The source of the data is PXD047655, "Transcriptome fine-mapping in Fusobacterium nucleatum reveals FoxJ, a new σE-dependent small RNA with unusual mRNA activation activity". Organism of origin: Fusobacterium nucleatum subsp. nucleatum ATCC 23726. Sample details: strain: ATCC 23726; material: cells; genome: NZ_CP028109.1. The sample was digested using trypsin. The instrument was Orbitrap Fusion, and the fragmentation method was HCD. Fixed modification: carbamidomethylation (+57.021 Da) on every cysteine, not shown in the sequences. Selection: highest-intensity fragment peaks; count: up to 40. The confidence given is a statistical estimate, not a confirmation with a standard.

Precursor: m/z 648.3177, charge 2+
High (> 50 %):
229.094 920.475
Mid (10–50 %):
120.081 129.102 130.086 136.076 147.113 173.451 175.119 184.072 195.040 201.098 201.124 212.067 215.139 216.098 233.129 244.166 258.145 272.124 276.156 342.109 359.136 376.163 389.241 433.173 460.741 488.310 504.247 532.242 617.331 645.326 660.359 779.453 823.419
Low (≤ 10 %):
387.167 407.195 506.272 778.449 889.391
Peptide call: NNFPYGDVIEK
P(correct): 0.99
PTMs: none | Precursor error: +1.1 ppm | Share of listed intensity explained: 72% | Cleavages seen: 8 of 10 | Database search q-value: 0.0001 | Taxon: Fusobacterium nucleatum | Neutral mass: 1294.621 Da
Assigned peaks: 120.081 [imm(F)] | 129.102 [y1-H2O] | 130.086 [y1-NH3] | 136.076 [imm(Y)] | 147.113 [y1] | 201.098 [a2] | 212.067 [b2-NH3] | 229.094 [b2] | 258.145 [y2-H2O] | 272.124 [int. GDV] | 276.156 [y2] | 359.136 [b3-NH3] | 376.163 [b3] | 389.241 [y3] | 433.173 [int. PYGD] | 460.741 [y8^2] | 488.310 [y4] | 532.242 [int. PYGDV] | 645.326 [int. PYGDVI] | 660.359 [y6] | 823.419 [y7] | 889.391 [b8-H2O] | 920.475 [y8]